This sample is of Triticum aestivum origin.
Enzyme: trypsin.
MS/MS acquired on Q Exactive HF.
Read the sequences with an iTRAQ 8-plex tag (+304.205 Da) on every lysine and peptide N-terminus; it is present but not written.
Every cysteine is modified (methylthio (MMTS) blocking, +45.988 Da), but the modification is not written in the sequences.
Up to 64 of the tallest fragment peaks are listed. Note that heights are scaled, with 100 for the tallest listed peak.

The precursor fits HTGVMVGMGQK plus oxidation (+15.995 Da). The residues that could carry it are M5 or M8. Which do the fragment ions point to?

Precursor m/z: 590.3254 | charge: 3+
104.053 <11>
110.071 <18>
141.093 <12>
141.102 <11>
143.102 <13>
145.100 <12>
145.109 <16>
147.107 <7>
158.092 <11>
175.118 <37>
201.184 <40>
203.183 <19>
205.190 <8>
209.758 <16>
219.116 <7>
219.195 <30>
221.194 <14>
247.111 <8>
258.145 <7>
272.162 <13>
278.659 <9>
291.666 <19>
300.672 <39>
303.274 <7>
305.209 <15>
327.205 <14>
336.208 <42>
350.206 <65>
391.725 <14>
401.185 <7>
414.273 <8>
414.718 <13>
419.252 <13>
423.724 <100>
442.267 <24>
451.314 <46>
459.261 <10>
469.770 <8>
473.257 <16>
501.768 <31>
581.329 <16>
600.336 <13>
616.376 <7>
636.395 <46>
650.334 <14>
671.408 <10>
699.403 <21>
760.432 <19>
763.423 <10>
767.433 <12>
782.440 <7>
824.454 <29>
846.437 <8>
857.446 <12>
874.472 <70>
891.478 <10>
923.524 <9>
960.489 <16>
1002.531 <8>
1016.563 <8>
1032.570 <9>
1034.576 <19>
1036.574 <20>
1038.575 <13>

Placement on M5 fits b5++ at 423.724, b7++ at 501.768 and y5 at 824.454; placement on M8 does not. M5 carries the modification: HTGVM[Oxidation]VGMGQK.

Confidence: 0.99
Peak identities: {"imm M": 104.05, "imm H": 110.07, "VM[Oxidation]-CO internal": 219.12, "VM[Oxidation] internal": 247.11, "TGV internal": 258.15, "b2++": 272.16, "b3-H2O++": 291.67, "b3++": 300.67, "cleaved tag": 305.21, "b4++": 350.21, "a1": 414.27, "b5-H2O++": 414.72, "b5++": 423.72, "b1": 442.27, "y1": 451.31, "b6++": 473.26, "b7++": 501.77, "b3": 600.34, "y3": 636.40, "a4": 671.41, "b4": 699.40, "y4": 767.43, "b5-CH4SO": 782.44, "y5": 824.45, "b5": 846.44, "y6": 923.52, "b7": 1002.53}
Apparently also in the isolation window: NGSSLQLR, 2+, precursor 589.84. Ions: y1 175.12, y5 616.38, b4 650.33, b5 763.42, b6 891.48